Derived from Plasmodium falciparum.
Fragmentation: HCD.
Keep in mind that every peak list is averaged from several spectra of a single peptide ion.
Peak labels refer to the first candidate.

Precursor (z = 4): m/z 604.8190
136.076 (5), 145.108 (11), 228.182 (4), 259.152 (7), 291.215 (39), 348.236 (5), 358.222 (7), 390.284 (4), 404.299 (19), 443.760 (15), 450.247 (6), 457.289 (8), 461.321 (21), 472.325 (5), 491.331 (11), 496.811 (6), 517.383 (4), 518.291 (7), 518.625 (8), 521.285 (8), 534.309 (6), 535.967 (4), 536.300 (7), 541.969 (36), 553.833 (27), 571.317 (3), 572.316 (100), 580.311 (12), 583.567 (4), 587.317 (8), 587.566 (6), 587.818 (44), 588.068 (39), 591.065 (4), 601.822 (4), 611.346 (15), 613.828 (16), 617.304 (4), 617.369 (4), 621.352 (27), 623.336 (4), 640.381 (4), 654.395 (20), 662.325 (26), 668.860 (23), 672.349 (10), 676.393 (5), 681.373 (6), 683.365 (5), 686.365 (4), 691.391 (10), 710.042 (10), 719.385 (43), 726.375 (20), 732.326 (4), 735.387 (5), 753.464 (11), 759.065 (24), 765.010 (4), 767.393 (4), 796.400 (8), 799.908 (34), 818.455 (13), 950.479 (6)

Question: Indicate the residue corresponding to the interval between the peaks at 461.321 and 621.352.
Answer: Here the gap is 160.031, a match for cysteine (C) with carbamidomethylation with its residue mass of 160.031.

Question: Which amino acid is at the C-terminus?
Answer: K, that is, lysine.

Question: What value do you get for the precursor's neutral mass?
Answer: 2415.247 Da, from (m/z − 1.00728) × 4.

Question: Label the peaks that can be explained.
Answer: [(145.108, "intact tag"), (259.152, "b1"), (291.215, "y1"), (358.222, "b2"), (404.299, "y2"), (457.289, "b3"), (461.321, "y3"), (496.811, "y6++"), (553.833, "y7++"), (572.316, "b4"), (611.346, "y8++"), (617.304, "DDNK[iTRAQ4plex] internal"), (621.352, "y4"), (668.860, "y9++"), (691.391, "a5"), (719.385, "b5"), (726.375, "y10++"), (799.908, "y11++"), (818.455, "b6")]

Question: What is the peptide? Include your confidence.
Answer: [iTRAQ4plex]-NVVDFVFDDDNK[iTRAQ4plex]VC[Carbamidomethyl]GIK[iTRAQ4plex] (prob. 99%)

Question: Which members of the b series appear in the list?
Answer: b1, b2, b3, b4, b5 and b6.

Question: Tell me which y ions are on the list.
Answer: y1, y2, y3, y4, y6, y7, y8, y9, y10 and y11.

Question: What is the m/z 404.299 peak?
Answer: The m/z 404.299 peak is y2, meaning the last 2 residues (IK), charge 1+.